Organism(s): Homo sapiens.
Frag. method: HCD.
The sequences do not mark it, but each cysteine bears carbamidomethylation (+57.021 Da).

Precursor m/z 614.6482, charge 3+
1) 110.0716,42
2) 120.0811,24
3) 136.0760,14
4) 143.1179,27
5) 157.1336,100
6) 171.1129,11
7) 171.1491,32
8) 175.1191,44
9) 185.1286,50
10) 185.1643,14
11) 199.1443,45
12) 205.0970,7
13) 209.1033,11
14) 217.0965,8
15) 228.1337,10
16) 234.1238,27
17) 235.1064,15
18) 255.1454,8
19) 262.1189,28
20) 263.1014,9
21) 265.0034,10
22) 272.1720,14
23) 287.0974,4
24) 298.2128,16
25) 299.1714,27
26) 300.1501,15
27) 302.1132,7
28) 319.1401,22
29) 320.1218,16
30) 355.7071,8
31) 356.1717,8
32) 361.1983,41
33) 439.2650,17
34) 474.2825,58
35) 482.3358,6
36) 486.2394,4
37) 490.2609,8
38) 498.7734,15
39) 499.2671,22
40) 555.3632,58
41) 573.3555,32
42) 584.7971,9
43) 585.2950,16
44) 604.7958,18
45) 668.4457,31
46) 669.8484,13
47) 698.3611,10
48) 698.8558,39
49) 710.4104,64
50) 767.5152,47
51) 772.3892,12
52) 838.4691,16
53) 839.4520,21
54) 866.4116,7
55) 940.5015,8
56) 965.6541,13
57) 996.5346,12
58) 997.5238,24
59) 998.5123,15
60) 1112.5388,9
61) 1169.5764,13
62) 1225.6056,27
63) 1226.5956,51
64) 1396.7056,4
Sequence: ALNFGIGGDGTQ[+0.9840]HVLWR
Certainty: very strong
Next best: none
Calculated mass: 1840.9220 Da
Intensity explained: 62%
Bonds covered: 14 of 16
Protein: Platelet-activating factor acetylhydrolase IB subunit alpha1 (PAFAH1B3, Q15102)
Protein positions: 67-83
Observed mass: 1840.923 Da
Identified fragments:
ion	m/z
imm(H)	110.0716
imm(F)	120.0811
GI-28 internal	143.1179
a2	157.1336
GI internal	171.1129
y1	175.1191
b2	185.1286
FG internal	205.0970
LN internal	228.1337
NF-28 internal	234.1238
NF internal	262.1189
GGDG internal	287.0974
b3	299.1714
NFG internal	319.1401
y5(2+)	355.7071
y2	361.1983
y3	474.2825
b5-17	486.2394
y8-18(2+)	490.2609
y8(2+)	499.2671
y4	573.3555
y10(2+)	585.2950
y11-18(2+)	604.7958
y13(2+)	698.8558
y5	710.4104
y14(2+)	772.3892
y6	839.4520
y7	940.5015
y8	997.5238
y9	1112.5388
y10	1169.5764
y11	1226.5956
y13	1396.7056